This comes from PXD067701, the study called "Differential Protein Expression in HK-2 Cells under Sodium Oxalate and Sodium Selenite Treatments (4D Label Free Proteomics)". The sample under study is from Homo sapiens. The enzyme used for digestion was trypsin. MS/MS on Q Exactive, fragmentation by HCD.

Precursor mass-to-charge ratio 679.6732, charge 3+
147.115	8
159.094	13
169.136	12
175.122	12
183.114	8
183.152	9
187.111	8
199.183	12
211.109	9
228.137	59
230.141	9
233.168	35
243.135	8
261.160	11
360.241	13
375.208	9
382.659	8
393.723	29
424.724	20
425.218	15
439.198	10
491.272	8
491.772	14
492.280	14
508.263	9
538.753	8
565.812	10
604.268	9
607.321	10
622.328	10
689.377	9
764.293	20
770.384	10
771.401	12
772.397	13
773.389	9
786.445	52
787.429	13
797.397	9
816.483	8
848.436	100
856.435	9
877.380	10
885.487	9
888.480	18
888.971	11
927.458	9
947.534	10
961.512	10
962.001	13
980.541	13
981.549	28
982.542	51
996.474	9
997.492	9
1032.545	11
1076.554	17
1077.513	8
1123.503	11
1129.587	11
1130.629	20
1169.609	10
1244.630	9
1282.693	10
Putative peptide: PVDEYC(cam)IQALPEFDGKR, 99%
PTMs: carbamidomethylation on C6
Chemical formula: C90H137N23O29S
Calculated monoisotopic mass: 2035.9673 Da
Error: +14.9 ppm
Share of listed intensity explained: 24%
Bonds covered: 9 of 16
Protein match: Endoplasmin (HSP90B1, P14625)
Specificity: one end was not made by the enzyme
Residues the ladder does not order: P1-Y5, P11-E12, F13-D14, G15-K16
Annotated peaks:
169.14  a2
175.12  y1
360.24  y3
424.72  y7^2+
508.26  y9-NH3^2+
604.27  b5
622.33  y5
764.29  b6
848.44  y7
877.38  b7
961.51  y8
1032.55  y9